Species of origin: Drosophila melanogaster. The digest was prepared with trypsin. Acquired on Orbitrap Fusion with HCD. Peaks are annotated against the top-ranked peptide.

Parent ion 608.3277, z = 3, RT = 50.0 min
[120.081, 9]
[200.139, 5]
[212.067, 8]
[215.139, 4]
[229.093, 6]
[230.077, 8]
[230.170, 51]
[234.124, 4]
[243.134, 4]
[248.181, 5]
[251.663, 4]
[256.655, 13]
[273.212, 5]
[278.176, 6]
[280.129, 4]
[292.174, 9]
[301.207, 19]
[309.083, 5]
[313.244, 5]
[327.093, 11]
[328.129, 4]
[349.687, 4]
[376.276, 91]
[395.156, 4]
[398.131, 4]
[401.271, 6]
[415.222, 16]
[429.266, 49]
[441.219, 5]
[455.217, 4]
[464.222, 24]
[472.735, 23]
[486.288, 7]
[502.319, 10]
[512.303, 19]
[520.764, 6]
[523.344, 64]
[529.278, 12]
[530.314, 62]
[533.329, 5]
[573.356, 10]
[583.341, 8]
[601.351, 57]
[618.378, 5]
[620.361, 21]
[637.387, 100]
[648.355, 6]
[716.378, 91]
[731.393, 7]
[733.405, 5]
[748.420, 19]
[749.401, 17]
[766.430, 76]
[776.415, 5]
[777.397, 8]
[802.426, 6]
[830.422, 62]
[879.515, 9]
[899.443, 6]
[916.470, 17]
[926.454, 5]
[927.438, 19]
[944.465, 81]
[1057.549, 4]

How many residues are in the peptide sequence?
The peptide has 12 residues.

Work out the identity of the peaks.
{"y1+": 376.276, "y2+": 523.344, "y3+": 637.387, "y4+": 766.430, "y5+": 879.515, "b1+": 301.207, "b2+": 429.266, "b3+": 530.314, "b4+": 601.351, "b5+": 716.378, "b6+": 830.422, "b7+": 944.465, "b8+": 1057.549, "y3-NH3+": 620.361, "y4-H2O+": 748.420, "y4-NH3+": 749.401, "b3-H2O+": 512.303, "b4-H2O+": 583.341, "b7-H2O+": 926.454, "b7-NH3+": 927.438, "a1+": 273.212, "a2+": 401.271, "a3+": 502.319, "a4+": 573.356, "a6+": 802.426, "a7+": 916.470, "internal-LE-CO": 215.139, "internal-NN": 229.093, "internal-DN": 230.077, "internal-LE": 243.134, "immonium F": 120.081, "cleaved tag": 230.170}

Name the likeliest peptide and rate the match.
[+229.1629]-AQTADNNLENFK[+229.1629] (very high)

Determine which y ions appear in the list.
y1, y2, y3, y4 and y5.